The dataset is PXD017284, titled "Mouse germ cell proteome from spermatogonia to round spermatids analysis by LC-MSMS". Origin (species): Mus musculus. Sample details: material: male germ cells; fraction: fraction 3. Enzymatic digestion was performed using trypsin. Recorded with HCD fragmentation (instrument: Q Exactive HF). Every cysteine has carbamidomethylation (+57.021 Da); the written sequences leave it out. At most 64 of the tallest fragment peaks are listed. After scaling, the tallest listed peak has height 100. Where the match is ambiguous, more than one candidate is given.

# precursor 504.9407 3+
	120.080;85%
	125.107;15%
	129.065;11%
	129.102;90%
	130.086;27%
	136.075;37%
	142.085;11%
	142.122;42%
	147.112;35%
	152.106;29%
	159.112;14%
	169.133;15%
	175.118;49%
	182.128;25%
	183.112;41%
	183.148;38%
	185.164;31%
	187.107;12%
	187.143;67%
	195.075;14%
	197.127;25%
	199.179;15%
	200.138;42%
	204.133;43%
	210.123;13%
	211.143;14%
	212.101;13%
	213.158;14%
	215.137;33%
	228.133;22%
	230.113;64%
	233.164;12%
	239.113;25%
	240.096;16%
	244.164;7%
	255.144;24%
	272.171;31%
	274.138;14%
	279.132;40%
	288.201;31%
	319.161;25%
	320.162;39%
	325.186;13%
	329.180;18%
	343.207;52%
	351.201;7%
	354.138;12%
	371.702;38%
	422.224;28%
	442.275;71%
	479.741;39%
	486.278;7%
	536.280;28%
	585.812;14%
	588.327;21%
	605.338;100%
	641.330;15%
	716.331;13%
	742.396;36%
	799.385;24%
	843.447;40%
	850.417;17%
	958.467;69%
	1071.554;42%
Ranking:
#1 LTQVLN[+0.9840]THYVAPR [99%]
Modifications: deamidation on N6; Chemical formula: C68H109N19O20; Precursor mass error: -6.2 ppm; Matched intensity: 56%; Backbone bonds with an ion: 9 of 12; Residues whose order the peaks leave open: L1-T2, Q3-L5
Peak labels:
	120.080;85% (unknown)
	125.107;15% (unknown)
	129.065;11% (unknown)
	129.102;90% (unknown)
	130.086;27% (unknown)
	136.075;37% (immonium Y)
	142.085;11% (unknown)
	142.122;42% (unknown)
	147.112;35% (unknown)
	152.106;29% (unknown)
	159.112;14% (unknown)
	169.133;15% (unknown)
	175.118;49% (y1)
	182.128;25% (unknown)
	183.112;41% (unknown)
	183.148;38% (unknown)
	185.164;31% (int VL-CO)
	187.107;12% (unknown)
	187.143;67% (a2)
	195.075;14% (unknown)
	197.127;25% (b2-H2O)
	199.179;15% (unknown)
	200.138;42% (int QV-CO)
	204.133;43% (unknown)
	210.123;13% (unknown)
	211.143;14% (unknown)
	212.101;13% (int TQ-H2O)
	213.158;14% (int VL)
	215.137;33% (b2)
	228.133;22% (int QV)
	230.113;64% (int TQ)
	233.164;12% (unknown)
	239.113;25% (int TH)
	240.096;16% (unknown)
	244.164;7% (unknown)
	255.144;24% (y2-NH3)
	272.171;31% (y2)
	274.138;14% (unknown)
	279.132;40% (unknown)
	288.201;31% (unknown)
	319.161;25% (unknown)
	320.162;39% (unknown)
	325.186;13% (b3-H2O)
	329.180;18% (int TQV)
	343.207;52% (y3)
	351.201;7% (unknown)
	354.138;12% (int N[+0.9840]TH)
	371.702;38% (y6(2+))
	422.224;28% (y7(2+))
	442.275;71% (y4)
	479.741;39% (y8(2+))
	486.278;7% (unknown)
	536.280;28% (b9(2+))
	585.812;14% (b10(2+))
	588.327;21% (unknown)
	605.338;100% (y5)
	641.330;15% (y11-NH3(2+))
	716.331;13% (unknown)
	742.396;36% (y6)
	799.385;24% (unknown)
	843.447;40% (y7)
	850.417;17% (unknown)
	958.467;69% (y8)
	1071.554;42% (b9)